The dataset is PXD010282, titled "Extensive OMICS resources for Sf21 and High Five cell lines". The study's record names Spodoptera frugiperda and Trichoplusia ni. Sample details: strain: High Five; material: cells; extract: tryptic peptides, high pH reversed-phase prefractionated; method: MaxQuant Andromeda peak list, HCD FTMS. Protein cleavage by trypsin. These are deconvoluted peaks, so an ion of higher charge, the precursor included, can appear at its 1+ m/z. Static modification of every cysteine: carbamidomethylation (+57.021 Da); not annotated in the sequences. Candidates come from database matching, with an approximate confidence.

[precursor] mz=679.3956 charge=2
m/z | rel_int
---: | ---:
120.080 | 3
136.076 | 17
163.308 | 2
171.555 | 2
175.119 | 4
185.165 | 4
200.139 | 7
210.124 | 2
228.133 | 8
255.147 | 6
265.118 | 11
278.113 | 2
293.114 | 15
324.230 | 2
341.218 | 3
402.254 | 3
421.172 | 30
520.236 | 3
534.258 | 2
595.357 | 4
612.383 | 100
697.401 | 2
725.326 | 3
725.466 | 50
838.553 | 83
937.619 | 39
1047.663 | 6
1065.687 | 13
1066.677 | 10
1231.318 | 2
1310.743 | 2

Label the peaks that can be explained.
136.076  Imm-Y
175.119  y1+
200.139  internal QV-CO
228.133  internal QV
265.118  a2+
293.114  b2+
324.230  internal LLP
341.218  internal QVL
421.172  b3+
520.236  b4+
595.357  y5-NH3+
612.383  y5+
725.466  y6+
838.553  y7+
937.619  y8+
1065.687  y9+

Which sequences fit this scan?
1) YEQVLLPILNR | very strong

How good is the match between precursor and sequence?
The calculated m/z equals 679.3955; accordingly, the error equals +0.1 ppm.

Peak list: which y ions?
y1, y5, y6, y7, y8 and y9.